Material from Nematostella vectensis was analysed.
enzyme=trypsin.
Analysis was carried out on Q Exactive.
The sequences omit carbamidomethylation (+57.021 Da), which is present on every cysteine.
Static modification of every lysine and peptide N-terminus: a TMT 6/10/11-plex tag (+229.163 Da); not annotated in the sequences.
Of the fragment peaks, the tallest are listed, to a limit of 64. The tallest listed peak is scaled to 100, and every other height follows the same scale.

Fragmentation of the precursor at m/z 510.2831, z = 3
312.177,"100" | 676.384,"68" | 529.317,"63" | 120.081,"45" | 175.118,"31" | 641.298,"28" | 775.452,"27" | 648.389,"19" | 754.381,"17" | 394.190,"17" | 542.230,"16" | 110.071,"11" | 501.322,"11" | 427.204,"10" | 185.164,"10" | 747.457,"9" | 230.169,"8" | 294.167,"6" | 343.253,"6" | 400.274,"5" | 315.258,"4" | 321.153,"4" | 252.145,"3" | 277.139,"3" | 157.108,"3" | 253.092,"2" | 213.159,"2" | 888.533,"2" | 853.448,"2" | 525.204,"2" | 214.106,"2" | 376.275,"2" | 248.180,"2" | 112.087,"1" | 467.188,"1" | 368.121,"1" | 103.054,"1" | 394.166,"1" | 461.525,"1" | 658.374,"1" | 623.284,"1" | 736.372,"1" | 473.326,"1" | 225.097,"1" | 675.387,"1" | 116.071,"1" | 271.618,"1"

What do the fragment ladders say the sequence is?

The neutral mass of the precursor (m/z 510.2831, 3+) is 1527.827 Da.

y series, reading in from the C-terminus, initial value water plus a proton (19.018):
y1 175.118: +156.100 = R
y2 312.177: +137.059 = H
y3 427.204: +115.027 = D
y4 542.230: +115.026 = D
y5 641.298: +99.068 = V
y6 754.381: +113.083 = L/I
y7 853.448: +99.067 = V
Gap between the last y ion and the whole peptide (MH+): 675.39 = an open gap

Starting from a proton (1.007), the b series reads from the N-terminus:
b1 343.253: +342.246 = L/I with the terminal +229.16
b2 400.274: +57.021 = G
b3 529.317: +129.043 = E
b4 676.384: +147.067 = F
b5 775.452: +99.068 = V
b6 888.533: +113.081 = L/I

Result: IGEFVIVDDHR, 1527.825 Da (calculated). The ladders do not distinguish L from I.

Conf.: secure, 99%
Peaks accounted for: 110.071 [Imm-H] | 112.087 [Imm-R-NH3] | 120.081 [Imm-F] | 157.108 [y(1)-H2O] | 175.118 [y(1)] | 185.164 [int. VI-CO] | 213.159 [int. VI] | 214.106 [y(3)²⁺] | 225.097 [int. DH-CO] | 230.169 [tag ion] | 253.092 [int. DH] | 271.618 [y(4)²⁺] | 294.167 [y(2)-H2O] | 312.177 [y(2)] | 315.258 [a(1)] | 321.153 [y(5)²⁺] | 343.253 [b(1)] | 368.121 [int. DDH] | 400.274 [b(2)] | 427.204 [y(3)] | 467.188 [int. VDDH] | 501.322 [a(3)] | 525.204 [y(4)-NH3] | 529.317 [b(3)] | 542.230 [y(4)] | 623.284 [y(5)-H2O] | 641.298 [y(5)] | 648.389 [a(4)] | 658.374 [b(4)-H2O] | 676.384 [b(4)] | 736.372 [y(6)-H2O] | 747.457 [a(5)] | 754.381 [y(6)] | 775.452 [b(5)] | 853.448 [y(7)] | 888.533 [b(6)]